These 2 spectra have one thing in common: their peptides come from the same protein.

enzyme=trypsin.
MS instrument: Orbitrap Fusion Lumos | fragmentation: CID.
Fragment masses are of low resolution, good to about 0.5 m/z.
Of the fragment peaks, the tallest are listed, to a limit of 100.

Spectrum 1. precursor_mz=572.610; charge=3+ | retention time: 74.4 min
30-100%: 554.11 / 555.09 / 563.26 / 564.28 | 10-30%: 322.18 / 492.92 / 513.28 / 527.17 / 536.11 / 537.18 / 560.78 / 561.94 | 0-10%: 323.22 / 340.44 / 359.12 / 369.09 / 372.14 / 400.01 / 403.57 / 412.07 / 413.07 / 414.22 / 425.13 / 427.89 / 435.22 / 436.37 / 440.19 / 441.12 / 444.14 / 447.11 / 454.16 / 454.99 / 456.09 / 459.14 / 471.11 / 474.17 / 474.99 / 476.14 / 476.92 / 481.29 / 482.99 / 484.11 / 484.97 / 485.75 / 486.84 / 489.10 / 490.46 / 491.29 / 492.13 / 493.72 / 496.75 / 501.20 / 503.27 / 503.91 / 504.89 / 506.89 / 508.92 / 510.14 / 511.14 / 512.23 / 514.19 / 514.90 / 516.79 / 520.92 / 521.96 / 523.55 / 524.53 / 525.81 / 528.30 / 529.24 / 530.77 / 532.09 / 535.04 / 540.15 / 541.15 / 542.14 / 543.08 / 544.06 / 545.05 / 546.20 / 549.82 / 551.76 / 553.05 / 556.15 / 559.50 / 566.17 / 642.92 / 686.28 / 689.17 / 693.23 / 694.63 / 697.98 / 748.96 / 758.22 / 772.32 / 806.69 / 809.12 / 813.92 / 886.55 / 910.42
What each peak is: [(322.18, "y2 +FR"), (435.22, "y3 +L"), (693.23, "y5 +EE"), (536.11, "y8++ +YTL"), (545.05, "b5"), (697.98, "b12++")]
Best match: EAQESTYTLEELFR [99%]

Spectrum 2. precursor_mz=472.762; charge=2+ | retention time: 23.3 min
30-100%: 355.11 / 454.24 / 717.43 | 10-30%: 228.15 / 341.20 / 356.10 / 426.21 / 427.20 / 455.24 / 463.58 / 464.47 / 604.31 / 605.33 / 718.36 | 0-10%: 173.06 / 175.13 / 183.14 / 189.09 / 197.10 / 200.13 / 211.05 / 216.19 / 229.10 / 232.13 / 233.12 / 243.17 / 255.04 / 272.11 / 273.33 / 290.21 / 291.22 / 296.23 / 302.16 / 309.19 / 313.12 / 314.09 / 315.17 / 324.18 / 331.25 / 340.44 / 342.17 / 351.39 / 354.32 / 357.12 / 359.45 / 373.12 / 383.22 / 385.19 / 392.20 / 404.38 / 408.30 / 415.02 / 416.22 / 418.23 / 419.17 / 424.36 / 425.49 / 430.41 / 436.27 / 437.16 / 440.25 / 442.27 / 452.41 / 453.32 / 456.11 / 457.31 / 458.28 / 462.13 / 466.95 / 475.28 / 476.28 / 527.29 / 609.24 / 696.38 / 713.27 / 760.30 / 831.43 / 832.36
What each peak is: [(175.13, "y1 +R"), (232.13, "y2 +G"), (331.25, "y3 +V"), (418.23, "y4 +S"), (475.28, "y5 +G"), (604.31, "y6 +E"), (717.43, "y7 +I"), (831.43, "y8 +N"), (416.22, "y8++"), (228.15, "b2 +IN"), (341.20, "b3 +I"), (527.29, "b5 +EG"), (457.31, "y5-H2O"), (211.05, "b2-NH3"), (453.32, "b4-NH3"), (442.27, "a4"), (463.58, "p-H2O++"), (605.33, "y6 iso1"), (718.36, "y7 iso1")]
Best match: INIEGSVGR [99%]

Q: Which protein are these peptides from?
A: Collagenase ColH (colH, Q46085, Hathewaya histolytica).

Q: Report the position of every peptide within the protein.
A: EAQESTYTLEELFR (441-454), INIEGSVGR (1013-1021).

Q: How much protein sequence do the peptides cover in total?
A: Of the 1021 residues in the protein, the peptides cover 23, or 2%.